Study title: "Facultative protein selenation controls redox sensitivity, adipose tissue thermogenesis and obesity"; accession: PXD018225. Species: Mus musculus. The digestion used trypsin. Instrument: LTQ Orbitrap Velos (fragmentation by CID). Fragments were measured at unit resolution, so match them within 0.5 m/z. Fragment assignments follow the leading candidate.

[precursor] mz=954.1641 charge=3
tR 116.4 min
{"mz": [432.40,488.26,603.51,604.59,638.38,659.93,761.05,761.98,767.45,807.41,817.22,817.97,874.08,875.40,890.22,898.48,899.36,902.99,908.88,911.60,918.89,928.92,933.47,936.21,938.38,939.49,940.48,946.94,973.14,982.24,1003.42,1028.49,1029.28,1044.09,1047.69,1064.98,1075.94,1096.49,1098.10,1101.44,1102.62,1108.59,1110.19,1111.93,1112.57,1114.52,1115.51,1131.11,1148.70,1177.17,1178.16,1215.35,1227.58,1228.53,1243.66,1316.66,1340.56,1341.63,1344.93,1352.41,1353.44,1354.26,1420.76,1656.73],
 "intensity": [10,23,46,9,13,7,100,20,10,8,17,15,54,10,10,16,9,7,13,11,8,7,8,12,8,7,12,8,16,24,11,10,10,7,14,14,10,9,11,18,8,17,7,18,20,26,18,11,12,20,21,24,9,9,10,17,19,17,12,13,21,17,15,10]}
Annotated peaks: 761.05 -> b(10)++, 874.08 -> b(12)++, 603.51 -> b(7)++, 1114.52 -> y(7), 982.24 -> b(14)++, 1215.35 -> y(17)++, 1340.56 -> y(9), 1115.51 -> y(7) iso1, 1111.93 -> b(16)++, 1341.63 -> y(9) iso1, 973.14 -> b(14)-H2O++, 898.48 -> y(5), 1047.69 -> b(15)++, 1064.98 -> y(14)++, 638.38 -> y(3), 767.45 -> y(4), 432.40 -> b(2), 1096.49 -> y(7)-H2O, 1227.58 -> y(8), 899.36 -> y(5) iso1, 659.93 -> b(8)++
Ranked matches: {"(tmt)-SDATEK(tmt)DLSDLISEMEMMK(tmt)": "99%"}
Mods: a TMT 6/10/11-plex tag on the N-terminus, a TMT 6/10/11-plex tag on K6 and a TMT 6/10/11-plex tag on K19; Calculated mass: 2859.4524 Da; Error: +6.3 ppm; Protein's organism: Mus musculus; Measured neutral mass: 2859.470 Da; Order not shown by the fragments: S1-D2, A3-E5, K6-D7, S9-D10, S13-E14, M17-K19